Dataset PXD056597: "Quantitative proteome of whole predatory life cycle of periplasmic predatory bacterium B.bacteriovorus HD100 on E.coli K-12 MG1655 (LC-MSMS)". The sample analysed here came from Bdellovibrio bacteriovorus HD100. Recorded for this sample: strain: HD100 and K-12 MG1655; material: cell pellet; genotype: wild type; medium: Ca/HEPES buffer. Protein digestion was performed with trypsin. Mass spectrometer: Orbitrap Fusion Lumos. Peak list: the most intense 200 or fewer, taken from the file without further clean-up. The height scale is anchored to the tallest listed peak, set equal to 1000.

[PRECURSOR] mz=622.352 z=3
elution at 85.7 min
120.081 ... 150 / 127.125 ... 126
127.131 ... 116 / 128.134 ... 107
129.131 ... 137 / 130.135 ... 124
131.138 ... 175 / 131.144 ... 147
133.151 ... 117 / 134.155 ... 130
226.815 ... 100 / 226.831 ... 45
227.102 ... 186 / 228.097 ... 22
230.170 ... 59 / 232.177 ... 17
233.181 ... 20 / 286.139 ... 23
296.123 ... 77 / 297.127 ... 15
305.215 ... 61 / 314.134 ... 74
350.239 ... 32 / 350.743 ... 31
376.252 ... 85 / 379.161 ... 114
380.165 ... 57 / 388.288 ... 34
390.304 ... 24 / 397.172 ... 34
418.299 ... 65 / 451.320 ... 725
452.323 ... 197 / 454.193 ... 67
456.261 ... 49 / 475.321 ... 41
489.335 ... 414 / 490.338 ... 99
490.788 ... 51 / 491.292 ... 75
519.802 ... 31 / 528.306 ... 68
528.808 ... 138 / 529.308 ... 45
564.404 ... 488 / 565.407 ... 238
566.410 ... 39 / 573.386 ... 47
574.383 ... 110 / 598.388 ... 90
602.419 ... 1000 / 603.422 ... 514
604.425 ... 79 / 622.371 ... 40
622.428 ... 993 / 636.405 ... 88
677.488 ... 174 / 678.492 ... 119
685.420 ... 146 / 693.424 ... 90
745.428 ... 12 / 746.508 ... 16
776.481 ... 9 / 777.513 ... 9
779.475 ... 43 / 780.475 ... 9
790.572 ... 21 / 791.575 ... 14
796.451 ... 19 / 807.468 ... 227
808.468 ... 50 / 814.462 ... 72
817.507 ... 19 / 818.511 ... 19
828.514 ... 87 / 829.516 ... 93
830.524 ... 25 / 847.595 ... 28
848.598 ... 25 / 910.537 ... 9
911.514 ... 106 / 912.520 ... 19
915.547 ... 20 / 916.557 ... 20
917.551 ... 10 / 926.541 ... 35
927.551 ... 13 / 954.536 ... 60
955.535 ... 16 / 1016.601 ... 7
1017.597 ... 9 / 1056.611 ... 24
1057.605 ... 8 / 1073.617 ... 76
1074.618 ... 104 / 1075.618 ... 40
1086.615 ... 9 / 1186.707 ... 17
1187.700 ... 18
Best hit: [TMTpro]-AIFGNFPESFK[TMTpro]
Match confidence: near certain
PTMs: a TMTpro tag on the N-terminus and a TMTpro tag on K11; Molecular formula: C77[13C]14H135N15[15N]4O22; Calculated monoisotopic mass: 1864.0380 Da; Explained intensity: 41%; Cleavages seen: 10 of 10; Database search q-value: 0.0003; Protein match: PNPLA domain-containing protein (Bd3882, Q6MGP2); Neutral mass: 1864.034 Da; Residues the ladder does not order: none
Fragment annotation:
120.081 → immonium F
127.125 → reporter
127.131 → reporter
128.134 → reporter
129.131 → reporter
130.135 → reporter
131.138 → reporter
131.144 → reporter
133.151 → reporter
134.155 → reporter
296.123 → int PES-H2O
297.127 → int PES-H2O iso1
305.215 → whole tag
314.134 → int PES
376.252 → b_1
451.320 → y_1
452.323 → y_1 iso1
456.261 → y_5^2
489.335 → b_2
490.338 → b_2 iso1
598.388 → y_2
636.405 → b_3
685.420 → y_3
693.424 → b_4
779.475 → a_5
780.475 → a_5 iso1
796.451 → y_4-H2O
807.468 → b_5
808.468 → b_5 iso1
814.462 → y_4
911.514 → y_5
912.520 → y_5 iso1
926.541 → a_6
927.551 → a_6 iso1
954.536 → b_6
955.535 → b_6 iso1